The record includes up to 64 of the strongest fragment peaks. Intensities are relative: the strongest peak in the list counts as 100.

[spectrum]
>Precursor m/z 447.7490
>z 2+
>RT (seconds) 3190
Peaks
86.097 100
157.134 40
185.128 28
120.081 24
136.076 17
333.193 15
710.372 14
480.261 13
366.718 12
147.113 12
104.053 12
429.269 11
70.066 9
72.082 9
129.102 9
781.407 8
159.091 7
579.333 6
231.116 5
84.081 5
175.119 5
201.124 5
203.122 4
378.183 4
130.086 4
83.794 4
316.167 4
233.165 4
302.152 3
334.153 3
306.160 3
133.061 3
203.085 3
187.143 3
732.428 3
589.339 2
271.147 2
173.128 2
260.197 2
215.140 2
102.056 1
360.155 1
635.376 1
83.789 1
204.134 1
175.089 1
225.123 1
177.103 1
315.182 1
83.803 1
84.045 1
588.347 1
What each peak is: y1 +K (147.11), y2 +W (333.19), y3 +F (480.26), y4 +V (579.33), y5 +M (710.37), y6 +A (781.41), b2 +LA (185.13), b3 +M (316.17), y1-H2O (129.10), y1-NH3 (130.09), y2-H2O (315.18), a2 (157.13), internal AM-CO (175.09), internal AM (203.09), internal MV-CO (203.12), internal MV (231.12), internal AMV (302.15), internal FW-CO (306.16), internal FW (334.15), internal MVF (378.18), immonium V (72.08), immonium K-NH3 (84.08), immonium L/I (86.10), immonium M (104.05), immonium F (120.08), immonium W (159.09)
Top hit: LAMVFWK
Match confidence: 99%
Chemical formula: C45H67N9O8S | Mass error: +0.1 ppm | Backbone bonds with an ion: 6 of 6 | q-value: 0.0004 | Protein match: Eukaryotic translation initiation factor 3 subunit A (PSYICH_LOCUS3804, A0A9P0CN51) | Residues: 282-288 | Precursor neutral mass: 893.483 Da | Order taken from the database: none

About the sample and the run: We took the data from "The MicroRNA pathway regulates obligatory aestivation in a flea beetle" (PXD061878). The biological material was derived from Psylliodes chrysocephalus. Conditions of this sample: material: whole body, adult females (pool of 4). Protease: trypsin. The measurements used Q Exactive as the mass spectrometer and HCD for fragmentation.